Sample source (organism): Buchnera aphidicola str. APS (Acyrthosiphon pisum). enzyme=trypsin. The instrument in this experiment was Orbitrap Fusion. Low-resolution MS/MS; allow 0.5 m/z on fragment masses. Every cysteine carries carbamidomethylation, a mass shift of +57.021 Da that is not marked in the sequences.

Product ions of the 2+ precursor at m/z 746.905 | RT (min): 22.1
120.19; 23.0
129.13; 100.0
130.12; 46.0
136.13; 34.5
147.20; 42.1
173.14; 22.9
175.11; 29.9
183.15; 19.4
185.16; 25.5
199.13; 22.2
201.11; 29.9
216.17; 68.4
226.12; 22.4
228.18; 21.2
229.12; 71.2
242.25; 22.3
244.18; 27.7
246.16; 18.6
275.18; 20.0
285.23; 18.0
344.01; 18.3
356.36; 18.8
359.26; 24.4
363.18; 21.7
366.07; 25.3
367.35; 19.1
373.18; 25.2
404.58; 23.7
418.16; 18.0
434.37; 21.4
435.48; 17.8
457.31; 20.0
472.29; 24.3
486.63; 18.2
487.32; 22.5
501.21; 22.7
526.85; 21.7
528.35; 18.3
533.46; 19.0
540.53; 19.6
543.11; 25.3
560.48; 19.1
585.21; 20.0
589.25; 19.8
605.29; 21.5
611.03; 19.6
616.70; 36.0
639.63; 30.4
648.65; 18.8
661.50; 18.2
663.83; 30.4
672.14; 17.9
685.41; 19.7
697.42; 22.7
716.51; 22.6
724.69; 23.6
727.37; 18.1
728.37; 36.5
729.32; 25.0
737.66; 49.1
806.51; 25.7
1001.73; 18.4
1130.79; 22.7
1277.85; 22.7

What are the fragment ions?
imm. F 120.19, y1-H2O+ 129.13, y1+ 147.20, b2-NH3+ 199.13, b2+ 216.17, y2+ 275.18, b3+ 363.18, y4+ 533.46, b5-NH3+ 589.25, y10++ 639.63, y5+ 661.50, parent-H2O++ 737.66, y8+ 1001.73, y9+ 1130.79, y10+ 1277.85

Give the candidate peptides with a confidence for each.
TNFENIIKEEKK
Match probability: 0.99

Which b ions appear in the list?
b2 and b3.

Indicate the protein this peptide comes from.
Dihydrolipoyllysine-residue succinyltransferase component of 2-oxoglutarate dehydrogenase complex (sucB, P57389), residues 154 to 165.

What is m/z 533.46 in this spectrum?
m/z 533.46 is assigned as y4+, that is, the last 4 residues (EEKK), charge 1+.

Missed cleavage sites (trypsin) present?
missed=2; after K8 and K11.